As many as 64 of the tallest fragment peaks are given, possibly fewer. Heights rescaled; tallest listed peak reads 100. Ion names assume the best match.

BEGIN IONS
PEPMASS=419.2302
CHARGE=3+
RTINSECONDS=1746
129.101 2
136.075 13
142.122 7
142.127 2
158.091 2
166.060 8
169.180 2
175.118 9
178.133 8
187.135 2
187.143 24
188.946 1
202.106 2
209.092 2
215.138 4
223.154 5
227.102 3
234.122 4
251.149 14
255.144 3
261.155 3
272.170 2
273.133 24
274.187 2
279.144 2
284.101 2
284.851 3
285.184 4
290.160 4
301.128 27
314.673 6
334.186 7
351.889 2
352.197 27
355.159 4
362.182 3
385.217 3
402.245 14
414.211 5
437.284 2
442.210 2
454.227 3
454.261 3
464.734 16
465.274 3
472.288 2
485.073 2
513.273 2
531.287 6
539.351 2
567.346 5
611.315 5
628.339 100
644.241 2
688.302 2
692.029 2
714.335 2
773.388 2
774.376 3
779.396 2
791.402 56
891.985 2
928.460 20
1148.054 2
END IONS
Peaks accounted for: 136.075 = imm(Y), 158.091 = y1-17, 175.118 = y1, 187.143 = a2, 209.092 = internal PE-18, 215.138 = b2, 223.154 = internal IH-28, 227.102 = internal PE, 251.149 = internal IH, 273.133 = internal HY-28, 274.187 = y2, 301.128 = internal HY, 314.673 = b5^2, 334.186 = internal TIH-18, 352.197 = internal TIH, 355.159 = internal PEQ, 385.217 = y3-17, 402.245 = y3, 414.211 = internal IHY, 437.284 = a4, 454.227 = internal PEQV, 464.734 = y7^2, 465.274 = b4, 513.273 = y4-18, 531.287 = y4, 611.315 = y5-17, 628.339 = b5, 773.388 = y6-18, 774.376 = y6-17, 791.402 = y6, 928.460 = y7
Sequences that fit:
* ITIHYPEQVR [confident]
Modifications: none; Theoretical neutral mass: 1254.6721 Da; Error: -2.6 ppm; Intensity explained: 82%; Bonds covered: 8 of 9; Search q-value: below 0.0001; From protein: NADH-quinone oxidoreductase subunit I (nuoI, A5FKJ9); Neutral mass: 1254.669 Da

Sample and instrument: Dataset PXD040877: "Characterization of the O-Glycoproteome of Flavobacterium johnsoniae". The origin of the sample is Flavobacterium johnsoniae UW101. Recorded for this sample: strain: UW101; extract: SDS-PAGE gel bands, trypsin digest. Digestion protease: trypsin. These spectra were measured on Orbitrap Fusion Lumos.